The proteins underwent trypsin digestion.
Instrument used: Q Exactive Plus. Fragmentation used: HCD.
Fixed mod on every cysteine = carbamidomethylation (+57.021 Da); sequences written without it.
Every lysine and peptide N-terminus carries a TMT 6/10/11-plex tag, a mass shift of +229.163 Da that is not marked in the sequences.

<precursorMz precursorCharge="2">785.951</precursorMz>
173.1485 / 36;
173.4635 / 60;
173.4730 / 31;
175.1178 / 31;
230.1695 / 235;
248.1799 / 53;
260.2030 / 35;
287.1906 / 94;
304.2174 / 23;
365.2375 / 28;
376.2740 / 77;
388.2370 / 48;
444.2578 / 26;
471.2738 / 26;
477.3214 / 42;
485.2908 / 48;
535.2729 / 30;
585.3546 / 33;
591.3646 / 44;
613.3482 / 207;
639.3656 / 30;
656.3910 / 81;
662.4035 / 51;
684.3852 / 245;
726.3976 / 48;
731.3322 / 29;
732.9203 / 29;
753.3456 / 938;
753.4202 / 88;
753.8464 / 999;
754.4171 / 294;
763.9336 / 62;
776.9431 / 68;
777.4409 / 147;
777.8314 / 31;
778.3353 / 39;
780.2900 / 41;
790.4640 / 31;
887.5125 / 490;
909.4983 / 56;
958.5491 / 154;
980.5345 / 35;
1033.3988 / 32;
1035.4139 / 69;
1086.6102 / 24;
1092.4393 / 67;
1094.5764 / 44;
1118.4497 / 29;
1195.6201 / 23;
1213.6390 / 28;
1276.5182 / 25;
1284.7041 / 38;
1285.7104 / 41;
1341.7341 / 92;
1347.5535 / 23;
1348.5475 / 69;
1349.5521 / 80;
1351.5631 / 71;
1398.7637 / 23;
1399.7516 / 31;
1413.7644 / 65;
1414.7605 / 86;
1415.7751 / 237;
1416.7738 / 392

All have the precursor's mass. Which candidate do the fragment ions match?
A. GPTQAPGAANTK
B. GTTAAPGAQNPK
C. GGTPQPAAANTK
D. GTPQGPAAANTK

A

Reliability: 99%
Fragment assignments:
y1	376.2740
y2	477.3214
y3	591.3646
y4	662.4035
y6	790.4640
y7	887.5125
y7^2	444.2578
y8	958.5491
y9	1086.6102
y11	1284.7041
b1	287.1906
b3	485.2908
b4	613.3482
b5	684.3852
b8	909.4983
b9	980.5345
b10	1094.5764
b11	1195.6201
a4	585.3546
a5	656.3910
prec-H2O^2	776.9431
prec-NH3^2	777.4409
tag ion	230.1695
y11 isotope	1285.7104